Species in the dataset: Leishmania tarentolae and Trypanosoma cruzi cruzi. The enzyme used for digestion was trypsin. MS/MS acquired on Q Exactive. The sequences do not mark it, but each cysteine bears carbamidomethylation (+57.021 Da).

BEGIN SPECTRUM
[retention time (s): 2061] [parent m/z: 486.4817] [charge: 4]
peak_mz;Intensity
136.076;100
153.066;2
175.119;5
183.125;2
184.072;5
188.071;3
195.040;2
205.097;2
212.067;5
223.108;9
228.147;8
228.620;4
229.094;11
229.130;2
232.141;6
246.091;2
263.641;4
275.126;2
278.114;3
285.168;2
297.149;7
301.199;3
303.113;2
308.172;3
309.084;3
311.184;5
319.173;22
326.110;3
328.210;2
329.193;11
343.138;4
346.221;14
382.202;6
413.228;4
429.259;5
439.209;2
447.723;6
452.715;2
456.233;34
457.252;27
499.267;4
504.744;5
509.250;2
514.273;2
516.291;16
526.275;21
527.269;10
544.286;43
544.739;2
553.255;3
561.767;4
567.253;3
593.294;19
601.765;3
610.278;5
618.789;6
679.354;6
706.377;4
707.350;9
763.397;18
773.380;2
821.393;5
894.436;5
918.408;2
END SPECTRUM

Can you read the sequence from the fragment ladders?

The precursor m/z of 486.4817 at charge 4+ translates to a neutral mass of 1941.898 Da.

In the y series, reading runs from the C-terminus and begins at water plus a proton (19.018):
y1 175.119: +156.101 = R
y2 232.141: +57.022 = G
y3 319.173: +87.032 = S
y4 456.233: +137.060 = H
y5 593.294: +137.061 = H
y6 706.377: +113.083 = L/I
y7 763.397: +57.020 = G
y8 894.436: +131.039 = M
Subtracting the last y ion from MH+: 1048.47 = unidentified residues

b ladder as read from the N-terminus, with a proton (1.007) as the base:
b2 228.147: +227.140 = a gap that could be A + R, or L/I + N, or Q + V
b3 329.193: +101.046 = T
b4 457.252: +128.059 = Q
b5 544.286: +87.034 = S
b6 707.350: +163.064 = Y
b7 821.393: +114.043 = N

From b 821.393, y 894.436 and the neutral mass: 228.08 = a gap that could be M + P, or N + N

The steps fix <227.140>TQSYN<228.08>MGLHHSGR, where a mass stands for residues that they leave open. Each L may be isoleucine.

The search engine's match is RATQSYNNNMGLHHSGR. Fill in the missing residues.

RA accounts for the 227.140 gap (calc. 227.138).
NN accounts for the 228.08 gap (calc. 228.086).
The whole peptide comes to 1941.898 Da, against 1941.898 measured.

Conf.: high, 99%
Ions assigned: immonium Y (136.076) | b5 (544.286) | y4 (456.233) | b4 (457.252) | y3 (319.173) | b5-H2O (526.275) | y5 (593.294) | y7 (763.397) | a5 (516.291) | b3 (329.193) | int(NN) (229.094) | b6 (707.350) | b2 (228.147) | y5++ (297.149) | y2 (232.141) | y11++ (618.789) | y7++ (382.202) | a6 (679.354) | y8++ (447.723) | y9++ (504.744) | y8 (894.436) | a4 (429.259) | y1 (175.119) | b7 (821.393) | b3-H2O (311.184) | y6 (706.377) | y4++ (228.620) | b5-H2O++ (263.641) | int(NNN) (343.138) | y10++ (561.767) | a3 (301.199) | int(YN) (278.114) | y10-NH3++ (553.255) | int(GLH) (308.172) | y4-NH3 (439.209) | b8-NH3 (918.408) | b4++ (229.130) | int(NMG) (303.113) | int(NM) (246.091) | int(HH) (275.126)